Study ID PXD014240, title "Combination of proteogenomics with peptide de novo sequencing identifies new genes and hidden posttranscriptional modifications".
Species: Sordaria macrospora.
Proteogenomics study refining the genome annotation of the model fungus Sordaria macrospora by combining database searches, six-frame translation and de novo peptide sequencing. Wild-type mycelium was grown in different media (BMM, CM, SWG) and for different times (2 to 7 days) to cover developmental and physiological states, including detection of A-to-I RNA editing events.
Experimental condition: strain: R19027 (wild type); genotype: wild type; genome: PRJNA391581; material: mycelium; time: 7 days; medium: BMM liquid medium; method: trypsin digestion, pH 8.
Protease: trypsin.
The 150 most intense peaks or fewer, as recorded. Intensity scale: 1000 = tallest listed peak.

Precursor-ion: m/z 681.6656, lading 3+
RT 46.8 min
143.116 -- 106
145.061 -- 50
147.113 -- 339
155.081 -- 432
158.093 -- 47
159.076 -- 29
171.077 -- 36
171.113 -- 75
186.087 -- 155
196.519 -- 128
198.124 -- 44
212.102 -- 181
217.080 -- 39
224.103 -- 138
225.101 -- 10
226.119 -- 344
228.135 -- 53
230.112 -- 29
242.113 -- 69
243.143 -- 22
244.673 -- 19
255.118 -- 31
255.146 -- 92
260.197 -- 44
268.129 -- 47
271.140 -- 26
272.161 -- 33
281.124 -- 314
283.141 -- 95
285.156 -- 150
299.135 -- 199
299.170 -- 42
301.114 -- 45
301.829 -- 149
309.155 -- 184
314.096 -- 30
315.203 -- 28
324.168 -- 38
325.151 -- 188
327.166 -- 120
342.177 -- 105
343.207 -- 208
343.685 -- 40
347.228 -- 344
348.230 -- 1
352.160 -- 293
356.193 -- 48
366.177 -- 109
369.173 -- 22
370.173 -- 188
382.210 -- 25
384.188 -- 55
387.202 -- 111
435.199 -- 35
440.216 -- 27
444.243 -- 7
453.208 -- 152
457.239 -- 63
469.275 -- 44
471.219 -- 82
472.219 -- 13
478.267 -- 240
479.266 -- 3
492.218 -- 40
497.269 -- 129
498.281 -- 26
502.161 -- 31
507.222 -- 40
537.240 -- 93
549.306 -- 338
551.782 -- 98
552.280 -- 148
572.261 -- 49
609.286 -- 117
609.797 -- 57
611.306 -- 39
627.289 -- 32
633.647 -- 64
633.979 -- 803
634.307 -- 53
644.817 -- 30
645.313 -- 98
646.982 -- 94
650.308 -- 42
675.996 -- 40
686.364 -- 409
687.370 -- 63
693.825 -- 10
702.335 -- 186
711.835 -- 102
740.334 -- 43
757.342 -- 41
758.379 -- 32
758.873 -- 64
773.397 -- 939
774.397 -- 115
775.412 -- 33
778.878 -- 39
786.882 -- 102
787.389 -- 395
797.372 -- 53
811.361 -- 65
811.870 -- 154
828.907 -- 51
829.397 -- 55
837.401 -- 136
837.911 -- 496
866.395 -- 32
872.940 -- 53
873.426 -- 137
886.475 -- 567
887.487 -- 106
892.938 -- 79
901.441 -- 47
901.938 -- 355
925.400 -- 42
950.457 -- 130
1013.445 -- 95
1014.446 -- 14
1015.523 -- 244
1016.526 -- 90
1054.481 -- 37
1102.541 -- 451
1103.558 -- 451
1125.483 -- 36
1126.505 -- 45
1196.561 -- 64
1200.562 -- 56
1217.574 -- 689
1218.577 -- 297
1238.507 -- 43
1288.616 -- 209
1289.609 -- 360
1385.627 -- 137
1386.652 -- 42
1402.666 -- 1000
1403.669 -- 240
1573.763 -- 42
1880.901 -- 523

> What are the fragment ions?
143.12 -> internal GI-CO | 145.06 -> b2 | 147.11 -> y1 | 155.08 -> internal GP | 158.09 -> internal NA-CO | 159.08 -> internal TG | 171.11 -> internal GI | 186.09 -> internal NA | 212.10 -> internal GPG | 217.08 -> internal SE | 224.10 -> b3-H2O | 226.12 -> internal PGA | 228.14 -> internal IN | 230.11 -> internal GAT | 242.11 -> b3 | 260.20 -> y2 | 271.14 -> a4 | 272.16 -> internal TGI | 281.12 -> b4-H2O | 283.14 -> internal GPGA | 285.16 -> internal GIN | 299.14 -> b4 | 299.17 -> internal INA | 301.11 -> internal NAD | 327.17 -> internal PGAT | 342.18 -> a5 | 343.69 -> y6²⁺ | 347.23 -> y3 | 348.23 -> y3 13C | 352.16 -> b5-H2O | 356.19 -> internal GINA | 370.17 -> b5 | 384.19 -> internal PGATG | 387.20 -> y7²⁺ | 453.21 -> b6-H2O | 471.22 -> b6 | 472.22 -> b6 13C | 478.27 -> y4 | 479.27 -> y4 13C | 497.27 -> internal PGATGI | 549.31 -> y5 | 551.78 -> y10²⁺ | 609.29 -> y11²⁺ | 633.65 -> y19³⁺ | 644.82 -> y12²⁺ | 676.00 -> precursor-NH3³⁺ | 686.36 -> y6 | 687.37 -> y6 13C | 758.38 -> y14²⁺ | 773.40 -> y7 | 774.40 -> y7 13C | 786.88 -> y15²⁺ | 828.91 -> y16-NH3²⁺ | 837.40 -> y16²⁺ | 872.94 -> y17²⁺ | 886.48 -> y8 | 887.49 -> y8 13C | 892.94 -> y18-NH3²⁺ | 901.44 -> y18²⁺ | 1015.52 -> y9 | 1016.53 -> y9 13C | 1102.54 -> y10 | 1200.56 -> y11-NH3 | 1217.57 -> y11 | 1218.58 -> y11 13C | 1288.62 -> y12 | 1385.63 -> y13-NH3 | 1402.67 -> y13 | 1403.67 -> y13 13C | 1880.90 -> y19-H2O

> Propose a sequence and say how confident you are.
SGPGATGINADSELSHAMSIK
Probability: 99%